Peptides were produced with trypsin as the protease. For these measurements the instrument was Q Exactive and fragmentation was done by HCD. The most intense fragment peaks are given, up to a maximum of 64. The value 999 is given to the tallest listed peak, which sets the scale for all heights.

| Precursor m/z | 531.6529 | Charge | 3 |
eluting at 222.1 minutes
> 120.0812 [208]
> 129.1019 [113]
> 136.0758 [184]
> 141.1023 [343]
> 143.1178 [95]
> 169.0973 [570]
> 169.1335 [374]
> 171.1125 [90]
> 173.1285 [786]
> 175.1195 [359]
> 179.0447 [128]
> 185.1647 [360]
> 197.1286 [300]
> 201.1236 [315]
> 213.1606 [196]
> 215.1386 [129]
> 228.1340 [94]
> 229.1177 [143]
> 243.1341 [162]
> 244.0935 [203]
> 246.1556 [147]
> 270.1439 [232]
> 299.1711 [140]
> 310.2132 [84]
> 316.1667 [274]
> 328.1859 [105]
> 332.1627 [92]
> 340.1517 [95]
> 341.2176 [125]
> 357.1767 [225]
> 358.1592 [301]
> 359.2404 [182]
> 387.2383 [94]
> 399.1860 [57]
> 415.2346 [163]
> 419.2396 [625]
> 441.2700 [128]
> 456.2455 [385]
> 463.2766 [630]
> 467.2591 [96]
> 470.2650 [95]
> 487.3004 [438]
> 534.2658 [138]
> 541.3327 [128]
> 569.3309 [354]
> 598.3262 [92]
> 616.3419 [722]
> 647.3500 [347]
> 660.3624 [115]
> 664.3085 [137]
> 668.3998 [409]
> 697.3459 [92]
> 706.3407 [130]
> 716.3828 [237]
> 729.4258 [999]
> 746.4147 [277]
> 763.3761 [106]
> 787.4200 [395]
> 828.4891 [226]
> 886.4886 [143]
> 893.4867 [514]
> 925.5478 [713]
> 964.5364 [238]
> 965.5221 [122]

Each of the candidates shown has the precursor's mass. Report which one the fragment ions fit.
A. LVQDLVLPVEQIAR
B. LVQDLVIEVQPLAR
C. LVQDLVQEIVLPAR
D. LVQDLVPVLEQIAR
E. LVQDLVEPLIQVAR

D (LVQDLVPVLEQIAR). b and y ions that find a matching peak: 12 for A, 10 for B, 9 for C, 14 for D and 9 for E.

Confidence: 0.99
Ion assignments:
175.12 → y1
185.16 → a2
213.16 → b2
246.16 → y2
310.21 → int(LVP)
328.19 → int(DLV)
341.22 → b3
357.18 → int(QDL)
359.24 → y3
456.25 → b4
463.28 → y8^2
470.27 → int(VLEQ)
487.30 → y4
541.33 → a5
569.33 → b5
598.33 → y5-H2O
616.34 → y5
668.40 → b6
729.43 → y6
828.49 → y7
925.55 → y8